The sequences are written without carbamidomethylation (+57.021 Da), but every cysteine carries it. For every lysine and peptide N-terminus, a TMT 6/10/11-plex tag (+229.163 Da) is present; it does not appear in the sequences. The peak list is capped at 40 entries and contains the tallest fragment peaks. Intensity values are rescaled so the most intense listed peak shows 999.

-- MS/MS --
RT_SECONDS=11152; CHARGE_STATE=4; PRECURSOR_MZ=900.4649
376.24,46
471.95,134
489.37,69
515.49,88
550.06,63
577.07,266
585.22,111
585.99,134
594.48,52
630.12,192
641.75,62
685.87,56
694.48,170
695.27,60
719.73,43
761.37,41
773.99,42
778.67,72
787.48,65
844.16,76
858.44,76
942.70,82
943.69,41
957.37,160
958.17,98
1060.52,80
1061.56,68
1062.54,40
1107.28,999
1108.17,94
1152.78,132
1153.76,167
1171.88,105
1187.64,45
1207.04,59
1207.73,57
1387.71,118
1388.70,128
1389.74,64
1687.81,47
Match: EEEGLANGSAAEPAMPNTYGVEPLPQEVLK - high, 90%
PTMs: only the fixed ones
Calculated mass: 3597.8278 Da
Backbone bonds with an ion: 12 of 29
From protein: DNA replication licensing factor MCM2 (MCM2, P49736)
Residues: 692-721
Precursor neutral mass: 3597.830 Da
Assignments: 376.24 y1, 471.95 y6++, 489.37 y2, 515.49 b8++, 577.07 y8++, 594.48 b10++, 630.12 b11++, 694.48 b12++, 719.73 y11++, 787.48 b5, 844.16 b15++, 858.44 b6, 942.70 y6, 943.69 y6 iso1, 957.37 y15++, 1152.78 y8, 1187.64 b10, 1207.04 y20++, 1387.71 b12, 1388.70 b12 iso1

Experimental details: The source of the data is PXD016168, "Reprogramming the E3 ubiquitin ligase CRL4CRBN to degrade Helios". The sample was obtained from Homo sapiens. Conditions of this sample: run type: fraction series; strain: Jurkat; material: cells; health: T-cell acute lymphoblastic leukemia cell line; time: 4 hours; tmt channels: vehicle (DMSO) x3, ALV1 1 µM, ALV2 1 µM; fraction: 24. Digestion: trypsin. How were the spectra acquired? On Orbitrap Fusion Lumos, using CID. The fragment scans are low resolution (about ±0.5 m/z).